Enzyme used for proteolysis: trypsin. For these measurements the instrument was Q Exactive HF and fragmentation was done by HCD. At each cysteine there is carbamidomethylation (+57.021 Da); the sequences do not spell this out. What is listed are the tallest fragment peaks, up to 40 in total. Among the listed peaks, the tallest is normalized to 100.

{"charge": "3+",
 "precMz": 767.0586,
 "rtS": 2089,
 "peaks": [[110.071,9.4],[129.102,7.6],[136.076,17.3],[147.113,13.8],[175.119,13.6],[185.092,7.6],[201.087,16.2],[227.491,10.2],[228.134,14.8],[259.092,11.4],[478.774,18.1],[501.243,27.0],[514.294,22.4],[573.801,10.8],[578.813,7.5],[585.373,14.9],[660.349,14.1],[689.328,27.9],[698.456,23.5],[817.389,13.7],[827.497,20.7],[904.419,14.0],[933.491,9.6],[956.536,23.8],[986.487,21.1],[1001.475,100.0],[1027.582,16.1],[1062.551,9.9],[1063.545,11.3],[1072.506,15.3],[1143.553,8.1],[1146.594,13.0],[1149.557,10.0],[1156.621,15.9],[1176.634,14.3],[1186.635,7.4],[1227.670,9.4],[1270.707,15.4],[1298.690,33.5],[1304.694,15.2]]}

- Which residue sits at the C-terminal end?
  Arginine [R].

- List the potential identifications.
  RLTTIIEEAEAAPSQGGGASGQR (high, 99%)

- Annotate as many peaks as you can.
  175.119 -> y1+ +R, 689.328 -> y8+, 817.389 -> y9+ +Q, 904.419 -> y10+ +S, 1001.475 -> y11+ +P, 501.243 -> y11++, 1072.506 -> y12+ +A, 1143.553 -> y13+ +A, 585.373 -> b5+, 698.456 -> b6+ +I, 827.497 -> b7+ +E, 956.536 -> b8+ +E, 478.774 -> b8++, 1027.582 -> b9+ +A, 514.294 -> b9++, 1156.621 -> b10+ +E, 578.813 -> b10++, 1227.670 -> b11+ +A, 1298.690 -> b12+ +A, 228.134 -> b4-NH3++, 1270.707 -> a12+, 185.092 -> internal PS, 201.087 -> internal EA, 259.092 -> internal EE

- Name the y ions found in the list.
  y1, y8, y9, y10, y11, y12 and y13.